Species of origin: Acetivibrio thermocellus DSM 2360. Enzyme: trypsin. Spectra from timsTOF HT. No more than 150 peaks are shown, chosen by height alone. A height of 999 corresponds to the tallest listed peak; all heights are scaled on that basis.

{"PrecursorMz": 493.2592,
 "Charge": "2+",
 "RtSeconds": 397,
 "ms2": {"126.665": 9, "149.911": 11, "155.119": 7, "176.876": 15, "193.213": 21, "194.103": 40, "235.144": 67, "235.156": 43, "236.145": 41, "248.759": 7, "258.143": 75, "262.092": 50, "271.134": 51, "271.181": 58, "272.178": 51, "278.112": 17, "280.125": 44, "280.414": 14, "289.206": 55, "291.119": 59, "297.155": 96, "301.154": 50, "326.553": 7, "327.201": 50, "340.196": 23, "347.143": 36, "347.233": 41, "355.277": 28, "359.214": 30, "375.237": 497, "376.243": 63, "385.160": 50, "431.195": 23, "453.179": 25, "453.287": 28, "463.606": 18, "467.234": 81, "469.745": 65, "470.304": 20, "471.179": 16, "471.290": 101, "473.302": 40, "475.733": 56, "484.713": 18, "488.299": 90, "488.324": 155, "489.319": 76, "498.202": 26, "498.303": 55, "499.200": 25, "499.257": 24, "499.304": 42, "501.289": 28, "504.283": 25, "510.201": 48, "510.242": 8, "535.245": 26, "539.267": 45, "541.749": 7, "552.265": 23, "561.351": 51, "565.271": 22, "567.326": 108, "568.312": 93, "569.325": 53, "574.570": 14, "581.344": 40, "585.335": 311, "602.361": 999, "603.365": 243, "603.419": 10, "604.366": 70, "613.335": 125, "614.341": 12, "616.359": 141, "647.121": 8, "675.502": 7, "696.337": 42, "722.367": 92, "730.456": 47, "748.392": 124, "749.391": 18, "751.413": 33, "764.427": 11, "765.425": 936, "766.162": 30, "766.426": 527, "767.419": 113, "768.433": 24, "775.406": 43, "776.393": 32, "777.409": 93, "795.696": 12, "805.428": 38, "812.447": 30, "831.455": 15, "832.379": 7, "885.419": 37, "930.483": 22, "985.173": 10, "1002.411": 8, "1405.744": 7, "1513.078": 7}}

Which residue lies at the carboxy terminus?
Arginine [R].

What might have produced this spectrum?
GYYNLSLR
Estimated confidence: secure
Next best: none found

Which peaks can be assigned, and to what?
271.181 [y2-NH3+], 375.237 [y3+], 376.243 [y3+ iso1], 470.304 [y4-H2O+], 471.290 [y4-NH3+], 488.324 [y4+], 498.202 [b4+], 585.335 [y5-NH3+], 602.361 [y5+], 603.365 [y5+ iso1], 604.366 [y5+ iso2], 748.392 [y6-NH3+], 749.391 [y6-NH3+ iso1], 765.425 [y6+], 766.426 [y6+ iso1]

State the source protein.
Carbohydrate binding family 6 (Cthe_2193, A3DHG6), residues 441 to 448.

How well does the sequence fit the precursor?
With a calculated m/z of 493.2587, the error comes to +1.0 ppm.